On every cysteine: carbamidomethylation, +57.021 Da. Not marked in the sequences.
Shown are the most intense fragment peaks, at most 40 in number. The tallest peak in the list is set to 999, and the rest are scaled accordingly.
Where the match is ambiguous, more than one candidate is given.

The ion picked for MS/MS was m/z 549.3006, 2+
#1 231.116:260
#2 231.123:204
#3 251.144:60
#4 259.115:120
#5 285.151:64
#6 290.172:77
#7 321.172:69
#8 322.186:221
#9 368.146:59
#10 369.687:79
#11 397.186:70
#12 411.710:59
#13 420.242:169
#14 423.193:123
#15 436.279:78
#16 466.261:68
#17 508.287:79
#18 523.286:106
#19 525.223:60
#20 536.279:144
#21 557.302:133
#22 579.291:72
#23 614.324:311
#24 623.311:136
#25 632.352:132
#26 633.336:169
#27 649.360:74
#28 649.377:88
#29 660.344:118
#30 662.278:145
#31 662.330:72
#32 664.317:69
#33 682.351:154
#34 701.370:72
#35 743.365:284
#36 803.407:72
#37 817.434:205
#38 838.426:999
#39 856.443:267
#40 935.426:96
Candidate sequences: {"QLLEGHVSSK": 0.99}
Modifications: none
Chemical formula: C47H80N14O16
Explained intensity: 45%
Bonds covered: 6 of 9
Peak annotations:
321.172,y3
420.242,y4
423.193,int. EGHV
466.261,b4-H2O
523.286,b5-H2O
557.302,y5
614.324,y6
660.344,b6-H2O
743.365,y7
838.426,y8-H2O
856.443,y8

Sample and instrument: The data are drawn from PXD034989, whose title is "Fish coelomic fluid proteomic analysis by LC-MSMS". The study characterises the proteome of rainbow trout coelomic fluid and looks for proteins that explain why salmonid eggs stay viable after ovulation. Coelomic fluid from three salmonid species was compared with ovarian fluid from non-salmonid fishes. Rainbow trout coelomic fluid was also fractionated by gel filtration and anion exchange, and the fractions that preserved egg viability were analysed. Protein digestion was performed with trypsin. MS used: timsTOF Pro.